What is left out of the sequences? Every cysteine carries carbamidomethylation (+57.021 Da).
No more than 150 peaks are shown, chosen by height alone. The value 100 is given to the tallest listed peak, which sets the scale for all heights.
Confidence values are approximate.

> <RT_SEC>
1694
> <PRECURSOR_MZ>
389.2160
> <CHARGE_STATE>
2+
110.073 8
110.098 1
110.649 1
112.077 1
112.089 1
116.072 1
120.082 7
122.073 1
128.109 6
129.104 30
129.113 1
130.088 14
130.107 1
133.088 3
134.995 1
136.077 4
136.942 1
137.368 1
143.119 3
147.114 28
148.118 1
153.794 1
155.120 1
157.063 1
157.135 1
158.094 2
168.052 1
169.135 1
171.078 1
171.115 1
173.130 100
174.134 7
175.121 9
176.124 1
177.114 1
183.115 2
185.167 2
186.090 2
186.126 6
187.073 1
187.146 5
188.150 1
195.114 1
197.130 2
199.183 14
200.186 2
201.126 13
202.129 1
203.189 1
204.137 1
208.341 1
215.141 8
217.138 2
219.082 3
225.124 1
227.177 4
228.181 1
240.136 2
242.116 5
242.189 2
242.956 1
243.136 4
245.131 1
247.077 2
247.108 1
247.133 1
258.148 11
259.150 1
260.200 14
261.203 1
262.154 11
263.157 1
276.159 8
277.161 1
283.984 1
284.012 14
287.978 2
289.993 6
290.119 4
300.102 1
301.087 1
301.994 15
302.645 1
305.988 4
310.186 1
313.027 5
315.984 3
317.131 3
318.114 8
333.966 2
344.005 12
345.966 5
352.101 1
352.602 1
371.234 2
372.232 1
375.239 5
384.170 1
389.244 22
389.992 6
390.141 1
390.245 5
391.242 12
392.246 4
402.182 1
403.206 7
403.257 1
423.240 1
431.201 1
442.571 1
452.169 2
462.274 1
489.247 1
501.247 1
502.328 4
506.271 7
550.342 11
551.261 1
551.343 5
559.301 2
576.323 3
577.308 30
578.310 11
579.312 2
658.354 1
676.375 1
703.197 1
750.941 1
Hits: {"TVAN[+0.9840]MIK": 0.99}
Bonds covered: 6 of 6
Protein: S-phase kinase-associated protein 1 (SKP1, P63208)
Position in protein: 122-128
Precursor neutral mass: 776.417 Da
Order taken from the database: none
Peak identities:
y1-H2O 129.104
y1-NH3 130.088
y1-H2O isotope 130.107
internal-VA-CO 143.119
y1 147.114
y1 isotope 148.118
internal-VA 171.115
a2 173.130
a2 isotope 174.134
b2-H2O 183.115
internal-AN[+0.9840] 187.073
b2 201.126
b2 isotope 202.129
internal-N[+0.9840]M-CO 219.082
y2-H2O 242.189
internal-N[+0.9840]M 247.077
y2 260.200
y2 isotope 261.203
internal-AN[+0.9840]M 318.114
y3 391.242
y3 isotope 392.246
internal-AN[+0.9840]MI 431.201
y4-NH3 489.247
y4 506.271
y5 577.308
y5 isotope 578.310
y5 2nd isotope 579.312
y6 676.375

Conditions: The material is from Homo sapiens. Enzyme used for proteolysis: trypsin. The spectra were recorded with HCD fragmentation.